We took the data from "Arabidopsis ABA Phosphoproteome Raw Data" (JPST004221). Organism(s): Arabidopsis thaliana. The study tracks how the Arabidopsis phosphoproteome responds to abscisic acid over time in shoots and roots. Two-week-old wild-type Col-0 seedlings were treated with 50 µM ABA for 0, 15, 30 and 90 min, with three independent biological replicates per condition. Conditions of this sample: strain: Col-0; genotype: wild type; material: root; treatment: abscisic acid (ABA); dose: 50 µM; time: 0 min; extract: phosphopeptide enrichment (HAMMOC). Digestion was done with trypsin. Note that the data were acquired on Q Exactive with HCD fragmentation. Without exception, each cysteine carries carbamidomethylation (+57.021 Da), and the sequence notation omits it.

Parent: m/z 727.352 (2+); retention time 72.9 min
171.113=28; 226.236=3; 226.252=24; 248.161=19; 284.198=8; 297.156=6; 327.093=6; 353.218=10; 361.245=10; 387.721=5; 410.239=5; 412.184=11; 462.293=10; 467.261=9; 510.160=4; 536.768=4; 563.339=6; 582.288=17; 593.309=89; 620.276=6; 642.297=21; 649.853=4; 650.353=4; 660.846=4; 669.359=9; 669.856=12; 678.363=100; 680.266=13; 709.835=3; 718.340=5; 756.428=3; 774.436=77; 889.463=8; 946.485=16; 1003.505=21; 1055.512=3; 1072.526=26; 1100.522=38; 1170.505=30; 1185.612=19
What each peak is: 171.113 is b2, 248.161 is y2, 284.198 is b3, 353.218 is b4-H3PO4, 361.245 is y3, 387.721 is y7 2+, 410.239 is b5-H3PO4, 462.293 is y4, 467.261 is b6-H3PO4, 536.768 is y11-H3PO4 2+, 563.339 is y5, 582.288 is b7-H3PO4, 593.309 is y12-H3PO4 2+, 642.297 is y12 2+, 649.853 is y13-H3PO4 2+, 650.353 is y13-H3PO4 2+ isotope, 678.363 is p-H3PO4 2+, 680.266 is b7, 718.340 is p-H2O 2+, 756.428 is y7-H2O, 774.436 is y7, 889.463 is y8, 946.485 is y9, 1003.505 is y10, 1072.526 is y11-H3PO4, 1170.505 is y11, 1185.612 is y12-H3PO4
Peptide matches:
* GILS[Phospho]GGDPNTTLTK (0.99)
Mods: phosphorylation on S4 | Formula: C58H101N16O25P | Calculated mass: 1452.6861 Da | Order not fixed by the main ion series: G1-I2, P8-N9, T13-K14